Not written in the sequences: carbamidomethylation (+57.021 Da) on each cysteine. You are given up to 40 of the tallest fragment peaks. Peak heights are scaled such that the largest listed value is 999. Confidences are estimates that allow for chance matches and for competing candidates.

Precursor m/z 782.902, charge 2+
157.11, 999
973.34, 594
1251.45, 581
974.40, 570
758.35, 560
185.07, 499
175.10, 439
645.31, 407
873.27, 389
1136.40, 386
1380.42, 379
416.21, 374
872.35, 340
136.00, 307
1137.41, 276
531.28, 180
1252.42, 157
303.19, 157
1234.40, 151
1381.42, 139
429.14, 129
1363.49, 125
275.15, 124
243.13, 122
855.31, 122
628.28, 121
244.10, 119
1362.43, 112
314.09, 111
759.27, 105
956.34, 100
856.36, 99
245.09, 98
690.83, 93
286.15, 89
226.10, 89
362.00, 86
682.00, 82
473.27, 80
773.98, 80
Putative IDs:
* ALEN(deam)YTNINDIKR 95%
Modifications: deamidation on N4 | Calculated mass: 1563.7893 Da | Neutral mass: 1563.789 Da
Peak annotations:
mz,ion
136.00,Imm-Y
157.11,a2
175.10,y1
185.07,b2
286.15,a3 or y2-NH3
303.19,y2
314.09,b3
416.21,y3
429.14,b4
531.28,y4
628.28,y5-NH3
645.31,y5
682.00,y11-H2O++
690.83,y11++
758.35,y6
759.27,y6 M+1
773.98,prec-H2O++
855.31,y7-NH3
872.35,y7
956.34,y8-NH3
973.34,y8
1136.40,y9
1137.41,y9 M+1
1234.40,y10-NH3 or a11
1251.45,y10
1252.42,y10 M+1
1363.49,y11-NH3
1380.42,y11
1381.42,y11 M+1

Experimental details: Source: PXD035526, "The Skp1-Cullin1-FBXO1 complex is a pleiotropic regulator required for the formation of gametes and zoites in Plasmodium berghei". The biological material was derived from Plasmodium berghei anka. The study examines the role of the SKP1/Cullin1/FBXO1 E3 ubiquitin ligase complex across Plasmodium berghei development. These runs are anti-HA co-immunoprecipitations of HA-tagged complex components (for example RBX1, SKP1, FBXO1, FBXL2, CDPK1) from purified gametocytes or ookinetes, compared with untagged wild-type controls, to identify interacting proteins. Formaldehyde-fixed parasites lysed in RIPA, anti-HA magnetic bead immunoprecipitation, on-bead urea reduction/alkylation and trypsin digestion, C18 desalting; nanoLC-ESI-MS/MS DDA on Q Exactive Plus or Orbitrap Fusion Lumos, 90 min C18 gradient. Sample details: strain: ANKA; extract: anti-HA co-immunoprecipitation. Fragment masses are of low resolution, good to about 0.5 m/z.